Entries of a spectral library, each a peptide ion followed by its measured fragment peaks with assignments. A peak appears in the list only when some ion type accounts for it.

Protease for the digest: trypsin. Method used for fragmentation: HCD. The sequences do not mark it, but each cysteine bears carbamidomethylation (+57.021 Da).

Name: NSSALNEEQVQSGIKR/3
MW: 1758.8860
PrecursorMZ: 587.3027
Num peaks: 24
174.087 46 a2
175.119 50 y1
185.056 18 b2-17
202.083 62 b2
228.134 22 internal LN
244.093 30 internal NE
246.109 15 internal SSA
271.104 22 b3-18
303.214 19 y2
449.763 17 y8-17^2
473.315 30 y4
514.284 27 y9-17^2
560.350 50 y5
635.829 18 y11-17^2
644.337 42 y11^2
688.407 100 y6
692.369 17 y12-17^2
700.882 31 y12^2
736.404 22 y13^2
787.482 66 y7
915.532 40 y8
1044.577 42 y9
1173.636 20 y10
1287.656 22 y11
Probability: 99%